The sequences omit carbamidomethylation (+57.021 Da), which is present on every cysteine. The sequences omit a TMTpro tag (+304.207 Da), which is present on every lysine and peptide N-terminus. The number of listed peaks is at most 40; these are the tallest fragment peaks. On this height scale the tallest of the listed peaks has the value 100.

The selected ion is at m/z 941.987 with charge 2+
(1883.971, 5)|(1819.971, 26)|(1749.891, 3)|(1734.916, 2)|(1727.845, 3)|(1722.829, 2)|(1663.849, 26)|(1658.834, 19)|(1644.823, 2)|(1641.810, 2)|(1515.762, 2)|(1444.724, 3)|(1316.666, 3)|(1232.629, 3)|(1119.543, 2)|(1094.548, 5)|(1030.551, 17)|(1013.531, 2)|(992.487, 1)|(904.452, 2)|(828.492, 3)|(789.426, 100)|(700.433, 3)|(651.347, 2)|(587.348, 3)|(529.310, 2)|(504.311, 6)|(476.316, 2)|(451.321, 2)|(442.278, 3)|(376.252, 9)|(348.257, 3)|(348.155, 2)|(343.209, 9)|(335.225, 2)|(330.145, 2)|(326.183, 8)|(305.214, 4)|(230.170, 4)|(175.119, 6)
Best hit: AQM(ox)LQSDPYSVPAR (very high, 99%)
Modifications: oxidation on M3
Chemical formula: C75[13C]7H132N20[15N]2O26S
Theoretical neutral mass: 1881.9579 Da
Bond coverage: 10 of 13
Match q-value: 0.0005
Protein: Vinculin (VCL, P18206)
Position in protein: 92-105
Taxon: Homo sapiens
Precursor neutral mass: 1881.959 Da
Marked peaks: y1 at 175.12; y3 at 343.21; y4 at 442.28; y5 at 529.31; y7 at 789.43; y8 at 904.45; y10 at 1119.54; y11 at 1232.63; b1 at 376.25; b2 at 504.31; b3 at 651.35; b7 at 1094.55; y3-17 at 326.18; b3-64 at 587.35; b4-64 at 700.43; b5-64 at 828.49; b7-64 at 1030.55; a1 at 348.26; a2 at 476.32; int(PYS-18) at 330.15; int(PYS) at 348.16; tag ion at 305.21

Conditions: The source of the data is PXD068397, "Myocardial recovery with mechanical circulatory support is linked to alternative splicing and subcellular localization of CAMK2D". Organism: Homo sapiens. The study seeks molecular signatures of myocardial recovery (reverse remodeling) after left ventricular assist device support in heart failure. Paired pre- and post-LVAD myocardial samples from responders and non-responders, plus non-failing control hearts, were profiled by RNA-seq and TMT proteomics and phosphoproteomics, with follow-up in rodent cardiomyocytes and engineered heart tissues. The peptides come from proteins digested with trypsin. Mass spectrometer: Q Exactive HF-X. Peaks come from MaxQuant's processed lists, in which most multiply charged fragments are given as 1+.